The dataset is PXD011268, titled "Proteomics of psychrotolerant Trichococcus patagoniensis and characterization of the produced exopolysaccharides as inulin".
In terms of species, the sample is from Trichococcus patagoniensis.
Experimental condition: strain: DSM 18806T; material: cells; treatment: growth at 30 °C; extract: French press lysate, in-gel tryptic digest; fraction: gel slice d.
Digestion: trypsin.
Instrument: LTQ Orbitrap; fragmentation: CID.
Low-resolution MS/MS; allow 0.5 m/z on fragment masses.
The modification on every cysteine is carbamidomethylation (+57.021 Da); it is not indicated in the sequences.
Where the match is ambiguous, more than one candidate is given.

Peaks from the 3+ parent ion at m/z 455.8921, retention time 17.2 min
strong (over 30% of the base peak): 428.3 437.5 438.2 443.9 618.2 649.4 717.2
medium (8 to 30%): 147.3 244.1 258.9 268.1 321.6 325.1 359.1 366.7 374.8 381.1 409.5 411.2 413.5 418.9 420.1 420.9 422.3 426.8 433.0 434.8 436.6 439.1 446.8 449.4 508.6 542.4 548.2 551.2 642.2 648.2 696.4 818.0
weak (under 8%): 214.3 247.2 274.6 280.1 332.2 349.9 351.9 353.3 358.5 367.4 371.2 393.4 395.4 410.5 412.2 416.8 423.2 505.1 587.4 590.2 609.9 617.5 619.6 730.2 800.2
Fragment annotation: 147.3 is y1 | 247.2 is b2 | 274.6 is y5(2+) | 325.1 is y6(2+) | 332.2 is y3 | 359.1 is b6(2+) | 374.8 is y7(2+) | 505.1 is b4 | 548.2 is y5 | 609.9 is y11(2+) | 618.2 is b5 | 649.4 is y6 | 717.2 is b6
Best match: M[Oxidation]VEEIVTSEGQK, 99%
Modifications: oxidation on M1; Molecular formula: C56H96N14O23S; Calculated mass: 1364.6493 Da; Error: +3.7 ppm; Backbone bonds with an ion: 8 of 11; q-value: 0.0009; Protein: Glutamate synthase (NADH) large subunit (C8U37_10539, A0A2T5IMV9); Organism: Trichococcus patagoniensis; Observed mass: 1364.654 Da; Order not fixed by the main ion series: S8-E9, G10-Q11